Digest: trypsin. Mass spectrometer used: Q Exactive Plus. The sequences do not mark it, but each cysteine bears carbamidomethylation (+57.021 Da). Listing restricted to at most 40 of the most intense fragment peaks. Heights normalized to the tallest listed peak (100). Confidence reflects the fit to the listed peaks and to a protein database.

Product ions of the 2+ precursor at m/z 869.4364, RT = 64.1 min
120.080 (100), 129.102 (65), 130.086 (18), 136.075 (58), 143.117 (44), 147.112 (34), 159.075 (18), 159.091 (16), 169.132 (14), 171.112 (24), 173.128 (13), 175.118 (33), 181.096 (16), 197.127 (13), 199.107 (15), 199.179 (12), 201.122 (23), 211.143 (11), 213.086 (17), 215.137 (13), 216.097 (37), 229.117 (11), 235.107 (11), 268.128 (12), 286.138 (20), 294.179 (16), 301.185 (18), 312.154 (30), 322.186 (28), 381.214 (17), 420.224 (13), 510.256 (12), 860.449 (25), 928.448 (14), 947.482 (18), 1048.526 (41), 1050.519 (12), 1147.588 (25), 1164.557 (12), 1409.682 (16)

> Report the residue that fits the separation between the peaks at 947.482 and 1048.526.
Difference 101.044, in line with threonine (T) (residue mass 101.048).

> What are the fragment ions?
147.112 -> y1; 420.224 -> y3; 860.449 -> y7; 947.482 -> y8; 1048.526 -> y9; 1147.588 -> y10; 1409.682 -> y12; 159.075 -> b2; 216.097 -> b3; 129.102 -> y1-H2O; 130.086 -> y1-NH3; 286.138 -> int GID; 120.080 -> F immonium; 159.091 -> W immonium

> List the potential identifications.
SAGIDFVTSPTLESWK 99%